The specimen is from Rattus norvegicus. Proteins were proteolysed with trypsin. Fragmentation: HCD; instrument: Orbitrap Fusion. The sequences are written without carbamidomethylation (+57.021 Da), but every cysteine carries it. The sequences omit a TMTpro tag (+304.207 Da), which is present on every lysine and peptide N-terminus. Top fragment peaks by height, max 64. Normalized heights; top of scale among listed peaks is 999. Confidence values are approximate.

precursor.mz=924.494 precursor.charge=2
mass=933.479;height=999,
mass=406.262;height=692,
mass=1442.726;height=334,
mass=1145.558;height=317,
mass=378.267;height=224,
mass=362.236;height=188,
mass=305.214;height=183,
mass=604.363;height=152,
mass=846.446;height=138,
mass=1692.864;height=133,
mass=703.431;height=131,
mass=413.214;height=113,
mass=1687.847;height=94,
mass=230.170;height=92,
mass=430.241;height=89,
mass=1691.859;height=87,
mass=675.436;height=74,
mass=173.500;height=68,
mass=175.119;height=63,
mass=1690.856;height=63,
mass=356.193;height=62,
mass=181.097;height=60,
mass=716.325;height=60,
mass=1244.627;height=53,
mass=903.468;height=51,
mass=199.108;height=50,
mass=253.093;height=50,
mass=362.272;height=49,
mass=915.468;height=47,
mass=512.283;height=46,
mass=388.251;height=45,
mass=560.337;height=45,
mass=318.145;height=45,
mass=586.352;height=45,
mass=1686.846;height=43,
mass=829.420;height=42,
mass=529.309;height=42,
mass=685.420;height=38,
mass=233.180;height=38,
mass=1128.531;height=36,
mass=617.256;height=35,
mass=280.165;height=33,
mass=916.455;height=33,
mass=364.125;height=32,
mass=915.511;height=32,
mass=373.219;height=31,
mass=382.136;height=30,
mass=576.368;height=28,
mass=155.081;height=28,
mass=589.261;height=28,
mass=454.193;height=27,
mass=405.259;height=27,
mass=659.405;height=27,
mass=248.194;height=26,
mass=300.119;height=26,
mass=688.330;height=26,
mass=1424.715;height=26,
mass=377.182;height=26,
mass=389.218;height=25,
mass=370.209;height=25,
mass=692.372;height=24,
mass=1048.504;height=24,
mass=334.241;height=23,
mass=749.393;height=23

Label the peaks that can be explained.
175.12 (y1) | 373.22 (y3) | 430.24 (y4) | 529.31 (y5) | 692.37 (y6) | 749.39 (y7) | 846.45 (y8) | 933.48 (y9) | 1048.50 (y10) | 1145.56 (y11) | 1244.63 (y12) | 1442.73 (y14) | 406.26 (b1) | 604.36 (b3) | 703.43 (b4) | 915.51 (b6) | 356.19 (y3-NH3) | 413.21 (y4-NH3) | 512.28 (y5-NH3) | 829.42 (y8-NH3) | 915.47 (y9-H2O) | 916.46 (y9-NH3) | 1128.53 (y11-NH3) | 1424.72 (y14-H2O) | 586.35 (b3-H2O) | 685.42 (b4-H2O) | 378.27 (a1) | 576.37 (a3) | 675.44 (a4) | 155.08 (internal PG) | 181.10 (internal PT-H2O) | 199.11 (internal PT) | 300.12 (internal PDS) | 318.15 (internal PGY) | 377.18 (internal GYVG) | 454.19 (internal PDSPG) | 617.26 (internal PDSPGY) | 305.21 (tag ion)

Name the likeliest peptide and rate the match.
1. TPTVPDSPGYVGPTR [confident]

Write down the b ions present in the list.
b1, b3, b4 and b6.

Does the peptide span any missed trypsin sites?
No site was missed.

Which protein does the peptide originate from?
MTSS I-BAR domain containing 2 (Mtss2, D4A3S6), residues 593 to 607; number of other genes with the same peptide: 1.